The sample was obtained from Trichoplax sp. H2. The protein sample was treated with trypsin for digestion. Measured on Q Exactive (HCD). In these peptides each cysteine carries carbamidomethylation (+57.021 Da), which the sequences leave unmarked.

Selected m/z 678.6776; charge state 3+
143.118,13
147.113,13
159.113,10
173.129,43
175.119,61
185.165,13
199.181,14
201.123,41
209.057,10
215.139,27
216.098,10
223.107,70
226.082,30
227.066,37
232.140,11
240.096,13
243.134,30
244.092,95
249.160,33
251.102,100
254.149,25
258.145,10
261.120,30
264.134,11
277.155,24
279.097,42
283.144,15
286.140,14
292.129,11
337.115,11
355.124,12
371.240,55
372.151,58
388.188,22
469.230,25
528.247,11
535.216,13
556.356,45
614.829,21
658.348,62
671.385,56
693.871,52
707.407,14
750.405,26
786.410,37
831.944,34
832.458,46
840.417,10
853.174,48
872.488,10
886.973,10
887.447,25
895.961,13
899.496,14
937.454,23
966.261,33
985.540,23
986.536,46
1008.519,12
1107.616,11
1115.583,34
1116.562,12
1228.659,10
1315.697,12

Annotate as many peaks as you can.
mz,ion
244.092,b2
658.348,y12++
175.119,y1
372.151,b3
671.385,y6
371.240,y3
693.871,y13++
986.536,y9
556.356,y5
173.129,internal-SL-CO
201.123,internal-SL
227.066,b2-NH3
786.410,y7
831.944,y15++
1115.583,y10
249.160,internal-YL-CO
226.082,b2-H2O
243.134,internal-LE
215.139,internal-LE-CO
750.405,y14++
887.447,y16-NH3++
277.155,internal-YL
614.829,y11++
899.496,y8
535.216,b4
895.961,y16++
1315.697,y12
355.124,b3-NH3
264.134,internal-QY-CO
292.129,internal-QY
216.098,a2
886.973,y16-H2O++
1228.659,y11

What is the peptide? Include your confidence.
DQQYLASLESLDN(+0.98)GKPVR [99%]

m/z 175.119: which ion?
m/z 175.119 is y1: the last residue (R), charge 1+.